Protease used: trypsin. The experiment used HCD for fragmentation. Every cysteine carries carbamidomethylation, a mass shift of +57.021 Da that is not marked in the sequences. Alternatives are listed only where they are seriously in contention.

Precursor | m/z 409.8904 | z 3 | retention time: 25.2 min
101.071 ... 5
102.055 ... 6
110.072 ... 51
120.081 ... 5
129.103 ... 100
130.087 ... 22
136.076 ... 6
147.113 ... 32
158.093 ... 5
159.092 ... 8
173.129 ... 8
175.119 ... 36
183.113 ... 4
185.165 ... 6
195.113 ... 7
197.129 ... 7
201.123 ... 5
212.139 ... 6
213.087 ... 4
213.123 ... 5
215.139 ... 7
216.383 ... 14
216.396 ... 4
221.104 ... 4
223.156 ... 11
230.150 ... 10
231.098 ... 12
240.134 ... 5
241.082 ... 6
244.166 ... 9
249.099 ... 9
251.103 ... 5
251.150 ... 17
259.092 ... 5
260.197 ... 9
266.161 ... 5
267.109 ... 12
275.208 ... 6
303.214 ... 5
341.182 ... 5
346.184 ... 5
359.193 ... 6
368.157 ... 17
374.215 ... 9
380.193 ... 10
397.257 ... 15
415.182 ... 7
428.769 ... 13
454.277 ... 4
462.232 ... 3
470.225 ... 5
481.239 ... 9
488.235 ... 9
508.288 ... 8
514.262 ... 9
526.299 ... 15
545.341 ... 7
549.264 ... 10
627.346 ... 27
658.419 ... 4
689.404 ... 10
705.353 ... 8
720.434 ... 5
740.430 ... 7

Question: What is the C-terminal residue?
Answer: Lysine [K].

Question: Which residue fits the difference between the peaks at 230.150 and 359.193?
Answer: Observed 129.043, residue mass 129.043, matched to glutamate (E).

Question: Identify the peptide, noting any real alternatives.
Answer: TKEELTEHIK
P(correct): 0.99

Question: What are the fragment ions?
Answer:
mz,ion
147.113,y1 +K
260.197,y2 +I
397.257,y3 +H
526.299,y4 +E
627.346,y5 +T
740.430,y6 +L
230.150,b2 +TK
359.193,b3 +E
488.235,b4 +E
129.103,y1-H2O
130.087,y1-NH3
508.288,y4-H2O
212.139,b2-H2O
213.123,b2-NH3
341.182,b3-H2O
470.225,b4-H2O
368.157,internal TEH
380.193,internal EHI
481.239,internal LTEH
102.055,E immonium
110.072,H immonium

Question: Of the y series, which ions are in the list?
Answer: y1, y2, y3, y4, y5 and y6.